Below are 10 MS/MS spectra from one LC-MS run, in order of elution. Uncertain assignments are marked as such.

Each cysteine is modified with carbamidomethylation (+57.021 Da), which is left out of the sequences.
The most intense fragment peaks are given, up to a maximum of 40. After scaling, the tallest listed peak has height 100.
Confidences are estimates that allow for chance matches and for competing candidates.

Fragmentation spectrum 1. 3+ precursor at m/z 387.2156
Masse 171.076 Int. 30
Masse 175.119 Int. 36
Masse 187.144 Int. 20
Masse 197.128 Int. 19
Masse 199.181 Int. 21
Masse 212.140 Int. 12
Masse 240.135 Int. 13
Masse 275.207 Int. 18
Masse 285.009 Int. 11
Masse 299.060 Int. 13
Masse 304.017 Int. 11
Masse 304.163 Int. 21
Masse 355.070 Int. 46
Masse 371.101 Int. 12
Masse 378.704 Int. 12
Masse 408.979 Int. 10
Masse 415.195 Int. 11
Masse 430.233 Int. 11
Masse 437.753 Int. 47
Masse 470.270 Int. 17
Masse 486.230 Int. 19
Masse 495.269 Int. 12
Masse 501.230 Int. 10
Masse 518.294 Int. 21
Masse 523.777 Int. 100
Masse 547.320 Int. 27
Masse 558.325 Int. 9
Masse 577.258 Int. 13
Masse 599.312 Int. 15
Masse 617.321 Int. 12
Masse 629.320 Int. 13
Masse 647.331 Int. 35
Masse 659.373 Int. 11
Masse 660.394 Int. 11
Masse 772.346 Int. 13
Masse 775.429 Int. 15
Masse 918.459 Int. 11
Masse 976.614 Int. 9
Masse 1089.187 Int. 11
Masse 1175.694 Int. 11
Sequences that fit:
#1 LGDVKEGGEKK: firm
Mods: none | Chemical formula: C49H86N14O18 | Intensity explained: 34% | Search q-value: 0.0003 | Taxon: Aquifex aeolicus | Order not shown by the fragments: G7-E9
Fragment matches:
275.207 y2+
437.753 y8++
495.269 y9++
518.294 y5+
523.777 y10++
629.320 y6-H2O+
647.331 y6+
775.429 y7+

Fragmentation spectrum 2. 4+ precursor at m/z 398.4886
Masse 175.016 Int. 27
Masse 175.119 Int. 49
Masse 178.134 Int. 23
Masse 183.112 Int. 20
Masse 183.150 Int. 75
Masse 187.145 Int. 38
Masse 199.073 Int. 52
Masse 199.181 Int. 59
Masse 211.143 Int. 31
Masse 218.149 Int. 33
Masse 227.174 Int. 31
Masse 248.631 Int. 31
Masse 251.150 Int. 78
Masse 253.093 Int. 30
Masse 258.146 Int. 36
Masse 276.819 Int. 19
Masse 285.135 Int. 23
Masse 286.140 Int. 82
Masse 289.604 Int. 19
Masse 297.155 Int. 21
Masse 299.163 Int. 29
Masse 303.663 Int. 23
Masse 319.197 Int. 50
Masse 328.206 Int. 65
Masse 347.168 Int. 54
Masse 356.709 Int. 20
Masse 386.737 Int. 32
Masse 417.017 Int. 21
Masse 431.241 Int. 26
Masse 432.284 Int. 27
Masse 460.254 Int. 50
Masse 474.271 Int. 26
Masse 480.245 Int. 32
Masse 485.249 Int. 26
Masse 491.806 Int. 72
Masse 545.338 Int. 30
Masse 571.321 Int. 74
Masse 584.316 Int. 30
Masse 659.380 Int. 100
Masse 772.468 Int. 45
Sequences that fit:
#1 LHTKEPLINELRK: good
Mods: none | Chemical formula: C71H123N21O20 | Intensity explained: 26% | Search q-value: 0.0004 | Taxon: Aquifex aeolicus | Order not shown by the fragments: L1-H2, T3-E5, P6-L7, E10-K13
Fragment matches:
251.150 b2+
328.206 y8+++
386.737 y6++
491.806 y8++
545.338 y4+
659.380 y5+
772.468 y6+

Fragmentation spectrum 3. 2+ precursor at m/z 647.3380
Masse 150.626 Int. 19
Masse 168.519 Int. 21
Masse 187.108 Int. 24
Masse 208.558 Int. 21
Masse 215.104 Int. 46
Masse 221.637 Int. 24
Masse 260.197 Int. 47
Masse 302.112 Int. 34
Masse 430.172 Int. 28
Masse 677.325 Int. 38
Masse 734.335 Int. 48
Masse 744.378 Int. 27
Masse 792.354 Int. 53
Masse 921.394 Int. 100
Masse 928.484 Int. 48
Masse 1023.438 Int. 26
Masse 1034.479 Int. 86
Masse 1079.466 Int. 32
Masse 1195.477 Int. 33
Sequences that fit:
#1 RLEYDDELLK: good
Mods: none | Chemical formula: C57H92N14O20 | Intensity explained: 43% | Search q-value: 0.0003 | Taxon: Aquifex aeolicus | Order not shown by the fragments: R1-D5, L9-K10
Fragment matches:
260.197 y2+
677.325 b5+
792.354 b6+
921.394 b7+
1034.479 b8+

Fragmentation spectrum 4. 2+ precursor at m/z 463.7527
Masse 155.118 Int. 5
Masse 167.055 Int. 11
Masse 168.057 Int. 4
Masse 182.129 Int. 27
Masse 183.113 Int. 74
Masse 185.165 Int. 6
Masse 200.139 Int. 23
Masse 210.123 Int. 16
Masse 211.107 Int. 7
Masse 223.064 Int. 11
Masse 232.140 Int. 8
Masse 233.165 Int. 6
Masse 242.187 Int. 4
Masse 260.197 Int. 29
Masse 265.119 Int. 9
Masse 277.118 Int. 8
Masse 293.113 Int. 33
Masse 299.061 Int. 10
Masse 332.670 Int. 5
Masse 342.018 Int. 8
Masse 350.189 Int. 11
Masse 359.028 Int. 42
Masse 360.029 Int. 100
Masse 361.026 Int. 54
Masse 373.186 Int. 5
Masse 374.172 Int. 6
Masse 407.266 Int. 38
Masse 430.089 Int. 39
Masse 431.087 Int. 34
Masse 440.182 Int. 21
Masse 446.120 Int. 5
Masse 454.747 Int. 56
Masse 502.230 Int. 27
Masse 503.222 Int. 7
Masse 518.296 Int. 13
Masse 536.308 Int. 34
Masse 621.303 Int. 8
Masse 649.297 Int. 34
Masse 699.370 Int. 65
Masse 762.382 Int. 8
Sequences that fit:
#1 QVYEFLK: firm
Mods: none | Chemical formula: C45H67N9O12 | Intensity explained: 49% | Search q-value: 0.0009 | Taxon: Aquifex aeolicus | Order not shown by the fragments: Q1-V2, L6-K7
Fragment matches:
200.139 a2+
210.123 b2-H2O+
211.107 b2-NH3+
242.187 y2-H2O+
260.197 y2+
265.119 int YE-CO
277.118 int EF
293.113 int YE
350.189 y5++
373.186 b3-H2O+
374.172 b3-NH3+
407.266 y3+
440.182 int YEF
454.747 precursor-H2O++
502.230 b4-H2O+
518.296 y4-H2O+
536.308 y4+
649.297 b5-H2O+
699.370 y5+
762.382 b6-H2O+

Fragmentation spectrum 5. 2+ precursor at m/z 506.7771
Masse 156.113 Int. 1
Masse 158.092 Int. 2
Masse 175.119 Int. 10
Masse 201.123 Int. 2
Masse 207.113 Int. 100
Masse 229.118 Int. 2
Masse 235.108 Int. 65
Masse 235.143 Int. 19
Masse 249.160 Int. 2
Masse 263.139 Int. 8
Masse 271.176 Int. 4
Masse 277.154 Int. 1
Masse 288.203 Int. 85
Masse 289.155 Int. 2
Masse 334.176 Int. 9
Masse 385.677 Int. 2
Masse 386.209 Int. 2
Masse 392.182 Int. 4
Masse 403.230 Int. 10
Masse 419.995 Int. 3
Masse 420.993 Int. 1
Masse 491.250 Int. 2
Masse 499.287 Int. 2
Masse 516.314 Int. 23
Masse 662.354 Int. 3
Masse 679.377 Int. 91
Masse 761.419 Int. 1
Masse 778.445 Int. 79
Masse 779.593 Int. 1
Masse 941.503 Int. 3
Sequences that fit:
#1 AYVYLDLR: firm
Mods: none | Chemical formula: C48H73N11O13 | Intensity explained: 98% | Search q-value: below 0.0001 | Taxon: Aquifex aeolicus | Order not shown by the fragments: none
Fragment matches:
158.092 y1-NH3+
175.119 y1+
201.123 int LD-CO
207.113 a2+
229.118 int LD
235.108 b2+
235.143 int YV-CO
249.160 int YL-CO
263.139 int YV
271.176 y2-NH3+
277.154 int YL
288.203 y2+
334.176 b3+
392.182 int YLD
403.230 y3+
491.250 int VYLD
499.287 y4-NH3+
516.314 y4+
662.354 y5-NH3+
679.377 y5+
761.419 y6-NH3+
778.445 y6+
941.503 y7+

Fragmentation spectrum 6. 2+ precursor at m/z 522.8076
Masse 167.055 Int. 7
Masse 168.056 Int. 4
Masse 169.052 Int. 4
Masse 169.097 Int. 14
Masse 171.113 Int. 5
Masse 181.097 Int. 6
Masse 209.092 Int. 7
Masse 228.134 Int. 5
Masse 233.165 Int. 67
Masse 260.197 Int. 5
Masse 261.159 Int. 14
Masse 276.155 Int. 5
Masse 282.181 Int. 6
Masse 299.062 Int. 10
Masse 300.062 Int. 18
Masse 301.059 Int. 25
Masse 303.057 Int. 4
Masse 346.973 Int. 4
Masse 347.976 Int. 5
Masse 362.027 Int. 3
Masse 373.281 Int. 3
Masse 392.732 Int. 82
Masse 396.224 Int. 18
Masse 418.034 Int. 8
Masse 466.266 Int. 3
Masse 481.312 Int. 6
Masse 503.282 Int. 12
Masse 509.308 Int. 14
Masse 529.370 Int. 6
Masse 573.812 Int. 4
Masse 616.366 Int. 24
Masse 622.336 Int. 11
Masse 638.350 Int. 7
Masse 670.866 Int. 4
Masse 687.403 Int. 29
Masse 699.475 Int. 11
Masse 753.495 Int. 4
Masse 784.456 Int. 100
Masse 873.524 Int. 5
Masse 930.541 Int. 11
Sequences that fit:
#1 IFPAINIEK: firm
Mods: none | Chemical formula: C50H81N11O13 | Intensity explained: 69% | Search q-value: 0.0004 | Taxon: Aquifex aeolicus | Order not shown by the fragments: N6-I7, E8-K9
Fragment matches:
169.097 int PA
228.134 int IN
233.165 a2+
261.159 b2+
276.155 y2+
282.181 int PAI
392.732 y7++
396.224 int PAIN
466.266 y8++
503.282 y4+
509.308 int PAINI
616.366 y5+
638.350 int PAINIE
687.403 y6+
784.456 y7+

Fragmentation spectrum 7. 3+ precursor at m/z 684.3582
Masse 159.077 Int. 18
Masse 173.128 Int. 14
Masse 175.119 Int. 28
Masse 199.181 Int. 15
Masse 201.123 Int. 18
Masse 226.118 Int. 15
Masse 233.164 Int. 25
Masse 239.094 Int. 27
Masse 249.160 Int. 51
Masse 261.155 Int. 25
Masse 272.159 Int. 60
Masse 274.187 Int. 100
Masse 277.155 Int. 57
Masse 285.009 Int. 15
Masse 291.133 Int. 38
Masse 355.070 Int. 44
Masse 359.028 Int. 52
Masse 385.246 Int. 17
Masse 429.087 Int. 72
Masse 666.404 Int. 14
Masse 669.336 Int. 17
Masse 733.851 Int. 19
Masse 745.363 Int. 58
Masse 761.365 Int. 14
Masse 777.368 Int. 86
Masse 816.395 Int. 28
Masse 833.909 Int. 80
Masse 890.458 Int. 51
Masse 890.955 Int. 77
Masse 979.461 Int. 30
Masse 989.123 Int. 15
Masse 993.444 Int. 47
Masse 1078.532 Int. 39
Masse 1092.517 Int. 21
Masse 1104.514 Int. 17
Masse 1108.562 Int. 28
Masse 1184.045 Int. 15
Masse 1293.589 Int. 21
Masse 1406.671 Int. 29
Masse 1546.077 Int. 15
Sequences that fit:
#1 TGILLSEACRGEGGYLLNK: good
Mods: only the fixed ones | Chemical formula: C88H147N25O29S | Intensity explained: 32% | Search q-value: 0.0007 | Taxon: Aquifex aeolicus | Order not shown by the fragments: T1-G2, A8-L17, N18-K19
Fragment matches:
159.077 b2+
261.155 y2+
272.159 b3+
385.246 b4+
669.336 y12++
733.851 y13++
777.368 y14++
833.909 y15++
890.458 y16++
890.955 y16++ isotope

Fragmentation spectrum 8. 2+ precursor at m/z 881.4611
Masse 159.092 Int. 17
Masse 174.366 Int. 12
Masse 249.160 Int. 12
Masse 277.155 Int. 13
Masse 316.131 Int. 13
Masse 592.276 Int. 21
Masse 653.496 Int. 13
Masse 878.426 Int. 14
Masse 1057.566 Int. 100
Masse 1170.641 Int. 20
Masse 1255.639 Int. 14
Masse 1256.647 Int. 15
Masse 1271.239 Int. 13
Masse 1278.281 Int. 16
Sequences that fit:
#1 YIWELPKETIEGQR: tentative
Fragment matches:
159.092 imm. W
249.160 a2+
277.155 b2+
316.131 int WE
592.276 b4+
1057.566 y9+
1170.641 y10+
1256.647 b10-NH3+

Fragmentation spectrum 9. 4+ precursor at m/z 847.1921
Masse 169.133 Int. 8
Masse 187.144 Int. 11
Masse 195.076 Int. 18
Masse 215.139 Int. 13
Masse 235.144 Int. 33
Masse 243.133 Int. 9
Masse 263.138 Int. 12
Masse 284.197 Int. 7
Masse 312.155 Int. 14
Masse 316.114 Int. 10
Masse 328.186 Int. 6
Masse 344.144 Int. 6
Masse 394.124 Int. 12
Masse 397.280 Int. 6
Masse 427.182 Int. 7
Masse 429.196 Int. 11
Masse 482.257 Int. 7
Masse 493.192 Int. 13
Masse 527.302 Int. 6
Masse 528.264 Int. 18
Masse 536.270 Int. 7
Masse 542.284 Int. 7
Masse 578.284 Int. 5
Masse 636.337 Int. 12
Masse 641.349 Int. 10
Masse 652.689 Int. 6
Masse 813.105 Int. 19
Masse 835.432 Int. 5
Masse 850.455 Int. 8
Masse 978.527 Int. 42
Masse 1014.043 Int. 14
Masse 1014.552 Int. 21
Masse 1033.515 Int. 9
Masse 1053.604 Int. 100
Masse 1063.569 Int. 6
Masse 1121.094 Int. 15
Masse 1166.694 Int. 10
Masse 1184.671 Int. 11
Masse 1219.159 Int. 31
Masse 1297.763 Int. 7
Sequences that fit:
#1 VYDDITLEPVDVAPPIKDLVVEHEFIYEK: good
Mods: none | Chemical formula: C158H241N33O49 | Intensity explained: 45% | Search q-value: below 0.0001 | Taxon: Aquifex aeolicus | Order not shown by the fragments: V1-Y2, I5-E8, P9-V10, P14-K29
Fragment matches:
235.144 a2+
263.138 b2+
312.155 int PVD
328.186 int DLV
344.144 int DDI
394.124 int YDD
482.257 int PVDVA
493.192 b4+
652.689 y16+++
813.105 y21+++
978.527 y16++
1014.043 y17++
1014.552 y17++ isotope
1063.569 y18++
1121.094 y19++
1219.159 y21++

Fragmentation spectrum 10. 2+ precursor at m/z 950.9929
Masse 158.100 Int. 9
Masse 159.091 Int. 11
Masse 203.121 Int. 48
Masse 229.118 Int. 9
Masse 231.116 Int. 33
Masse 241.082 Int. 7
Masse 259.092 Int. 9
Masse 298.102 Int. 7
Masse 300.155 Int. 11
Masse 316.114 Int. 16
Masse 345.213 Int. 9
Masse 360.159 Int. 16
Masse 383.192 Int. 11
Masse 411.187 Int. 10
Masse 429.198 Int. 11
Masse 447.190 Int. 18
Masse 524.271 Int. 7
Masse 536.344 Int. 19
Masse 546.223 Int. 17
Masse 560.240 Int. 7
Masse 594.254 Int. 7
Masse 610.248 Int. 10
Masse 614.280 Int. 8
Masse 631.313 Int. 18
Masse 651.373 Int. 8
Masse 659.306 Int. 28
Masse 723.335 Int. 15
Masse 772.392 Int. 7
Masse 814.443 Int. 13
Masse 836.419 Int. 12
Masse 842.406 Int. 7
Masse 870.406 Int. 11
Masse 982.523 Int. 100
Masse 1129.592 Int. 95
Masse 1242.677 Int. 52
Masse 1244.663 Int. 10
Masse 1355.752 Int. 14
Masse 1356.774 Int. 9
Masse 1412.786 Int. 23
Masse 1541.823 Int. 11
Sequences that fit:
#1 MVEEGLIFPAYDYLLK: firm
Mods: none | Chemical formula: C91H137N17O25S | Intensity explained: 81% | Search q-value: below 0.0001 | Taxon: Aquifex aeolicus | Order not shown by the fragments: M1-V2, P9-Y11, Y13-K16
Fragment matches:
203.121 a2+
229.118 int VE
231.116 b2+
241.082 int EE-H2O
259.092 int EE
298.102 int EEG-H2O
300.155 int EGL
316.114 int EEG
360.159 b3+
429.198 int EEGL
447.190 int PAYD
536.344 y4+
546.223 b5+
610.248 int PAYDY
631.313 a6+
651.373 y5+
659.306 b6+
723.335 int PAYDYL
772.392 b7+
982.523 y8+
1129.592 y9+
1242.677 y10+
1355.752 y11+
1412.786 y12+
1541.823 y13+

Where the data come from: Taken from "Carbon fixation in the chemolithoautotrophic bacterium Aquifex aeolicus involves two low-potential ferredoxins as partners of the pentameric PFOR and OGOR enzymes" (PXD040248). The sample was taken from Aquifex aeolicus. Sample conditions: strain: VF5; material: cells; medium: SME mineral medium with H2/CO2 and thiosulfate; time: late exponential phase; extract: soluble fraction. The digesting enzyme was trypsin. Instrument: Q Exactive (fragmentation by HCD).